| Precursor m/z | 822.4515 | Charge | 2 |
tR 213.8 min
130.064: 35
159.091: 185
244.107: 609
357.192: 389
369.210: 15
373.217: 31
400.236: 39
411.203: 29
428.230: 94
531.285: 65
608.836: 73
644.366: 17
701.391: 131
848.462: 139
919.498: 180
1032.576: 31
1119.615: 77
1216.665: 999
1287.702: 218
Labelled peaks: 373.22 is y3; 531.29 is y5; 644.37 is y6; 701.39 is y7; 848.46 is y8; 919.50 is y9; 1032.58 is y10; 1119.62 is y11; 1216.67 is y12; 608.84 is y12 2+; 1287.70 is y13; 244.11 is b2; 357.19 is b3; 428.23 is b4; 400.24 is a4; 369.21 is internal-IAPS; 159.09 is immonium W
Proposed sequence: WGIAPSLAFGLGTPTR - confident
Modifications: none
Protein match: Outer membrane ferric siderophore receptor (PP_0861, Q88PI9)
Protein positions: 234-249
Species: Pseudomonas putida
Residues whose order the peaks leave open: W1-G2, G12-T13, P14-R16

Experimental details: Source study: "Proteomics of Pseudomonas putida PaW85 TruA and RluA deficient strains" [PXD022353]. Sample species: Pseudomonas putida KT2440. Conditions of this sample: strain: PaW85 (KT2440 isogenic); material: whole cells; genotype: wild type; medium: M9 glucose + casamino acids; time: mid-log phase. The protease here was trypsin. Measurements were performed with LTQ Orbitrap XL as the instrument.